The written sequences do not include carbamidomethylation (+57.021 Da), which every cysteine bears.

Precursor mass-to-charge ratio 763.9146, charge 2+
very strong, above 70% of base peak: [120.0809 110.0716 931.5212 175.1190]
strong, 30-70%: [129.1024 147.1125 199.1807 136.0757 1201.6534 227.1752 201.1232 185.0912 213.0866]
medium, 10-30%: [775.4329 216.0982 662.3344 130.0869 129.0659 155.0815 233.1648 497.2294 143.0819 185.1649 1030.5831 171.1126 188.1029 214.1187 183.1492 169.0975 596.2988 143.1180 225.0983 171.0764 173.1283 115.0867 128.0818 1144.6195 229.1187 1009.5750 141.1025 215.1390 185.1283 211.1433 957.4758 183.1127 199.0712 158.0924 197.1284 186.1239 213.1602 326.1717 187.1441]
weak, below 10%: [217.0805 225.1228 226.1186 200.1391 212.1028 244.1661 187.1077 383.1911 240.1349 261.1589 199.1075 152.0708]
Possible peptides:
#1 DPLGNVGVLTGEVTR: 0.99
Mods: none; Mass error: +3.0 ppm; Share of listed intensity explained: 29%; Bonds covered: 8 of 14; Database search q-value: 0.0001; Residues whose order the peaks leave open: D1-P2, G7-V8, T10-T14
Assigned peaks: 158.0924 is y1-NH3; 175.1190 is y1; 185.0912 is a2; 213.0866 is b2; 326.1717 is b3; 383.1911 is b4; 497.2294 is b5; 596.2988 is b6; 662.3344 is y6; 775.4329 is y7; 931.5212 is y9; 1030.5831 is y10; 1144.6195 is y11; 1201.6534 is y12

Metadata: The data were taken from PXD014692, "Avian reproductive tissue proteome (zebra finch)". The sample under study is from Taeniopygia guttata. Gonads dounced in RIPA buffer, 150 µg protein run on NuPAGE gel, 4 molecular-weight fractions per sample, in-gel trypsin digestion, StageTip desalting; EASY-nLC 1200 C18 215-min gradient, Q Exactive HF Top20 DDA, MaxQuant LFQ. Conditions of this sample: run type: fraction series; extract: RIPA buffer protein extract, SDS-PAGE in-gel tryptic digest. Cleaved with trypsin. Fragmentation by HCD.